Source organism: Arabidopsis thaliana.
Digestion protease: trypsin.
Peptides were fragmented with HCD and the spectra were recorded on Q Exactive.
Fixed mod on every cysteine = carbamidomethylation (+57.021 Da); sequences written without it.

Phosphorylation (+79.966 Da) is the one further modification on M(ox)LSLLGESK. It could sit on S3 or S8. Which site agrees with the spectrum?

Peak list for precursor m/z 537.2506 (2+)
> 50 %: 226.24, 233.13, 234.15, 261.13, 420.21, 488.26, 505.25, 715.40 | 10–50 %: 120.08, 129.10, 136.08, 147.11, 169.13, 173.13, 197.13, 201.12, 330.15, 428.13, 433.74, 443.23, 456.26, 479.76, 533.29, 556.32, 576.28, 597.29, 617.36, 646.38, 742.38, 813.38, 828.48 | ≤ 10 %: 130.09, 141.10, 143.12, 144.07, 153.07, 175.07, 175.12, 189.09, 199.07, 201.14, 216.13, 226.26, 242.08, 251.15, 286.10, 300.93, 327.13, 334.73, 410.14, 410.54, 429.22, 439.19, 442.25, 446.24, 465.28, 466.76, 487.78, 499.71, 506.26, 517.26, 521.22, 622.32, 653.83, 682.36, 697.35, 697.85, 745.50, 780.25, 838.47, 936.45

Evidence: y(2) at 234.15, y(4) at 420.21 and y(5) at 533.29. Fits S3. Does not fit S8. Localized to S3: M(ox)LS(ph)LLGESK.

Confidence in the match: 0.99
Labelled peaks:
129.10,y(1)-H2O
130.09,y(1)-NH3
147.11,y(1)
197.13,b(2)-CH4SO
216.13,y(2)-H2O
233.13,a(2)
234.15,y(2)
261.13,b(2)
330.15,b(3)-H3PO4
420.21,y(4)
428.13,b(3)
443.23,b(4)-H3PO4
488.26,prec-H3PO4 2+
505.25,prec-CH4SO 2+
533.29,y(5)
556.32,b(5)-H3PO4
646.38,y(6)
715.40,y(7)-H3PO4
742.38,b(7)-H3PO4
813.38,y(7)
828.48,y(8)-H3PO4